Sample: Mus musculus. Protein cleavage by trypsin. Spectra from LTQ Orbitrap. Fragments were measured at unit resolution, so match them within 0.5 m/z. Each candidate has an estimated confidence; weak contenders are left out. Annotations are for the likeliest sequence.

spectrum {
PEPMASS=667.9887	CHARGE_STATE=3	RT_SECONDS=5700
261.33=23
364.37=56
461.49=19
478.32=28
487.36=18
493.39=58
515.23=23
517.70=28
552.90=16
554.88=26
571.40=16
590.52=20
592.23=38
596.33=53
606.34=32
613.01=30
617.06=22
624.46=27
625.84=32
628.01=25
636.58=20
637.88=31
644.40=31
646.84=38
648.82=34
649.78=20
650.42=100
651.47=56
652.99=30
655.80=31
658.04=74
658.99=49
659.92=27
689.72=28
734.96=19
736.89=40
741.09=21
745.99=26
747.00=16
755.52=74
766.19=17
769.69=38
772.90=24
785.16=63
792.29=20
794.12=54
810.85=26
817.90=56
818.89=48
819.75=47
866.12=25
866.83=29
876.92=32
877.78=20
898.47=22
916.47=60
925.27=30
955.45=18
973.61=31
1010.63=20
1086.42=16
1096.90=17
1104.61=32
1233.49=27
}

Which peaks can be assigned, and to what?
364.37 y3 +NPK[Label:13C(6)] | 493.39 y4 +E | 606.34 y5 +L | 769.69 y6 +Y | 898.47 y7 +E | 772.90 y13 2+ | 866.12 y14 2+ +W | 644.40 b6 | 973.61 b9 +DTL | 1104.61 b10 +M | 552.90 b10 2+ | 755.52 b13 2+ +EYL | 876.92 b15 2+ +EN | 478.32 b9-H2O 2+ | 487.36 b9 2+ or a5 | 515.23 y8 2+ or b5 | 916.47 y15 2+ or b16-H2O 2+

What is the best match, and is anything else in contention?
GITWGEDTLMEYLENPK[Label:13C(6)]
Estimated confidence: 99%
Other possibilities: none

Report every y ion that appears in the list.
y3, y4, y5, y6, y7, y13 and y14.

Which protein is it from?
Cytochrome c, somatic (Cycs, P62897), residues 57 to 73.

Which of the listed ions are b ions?
b6, b9, b10, b13 and b15.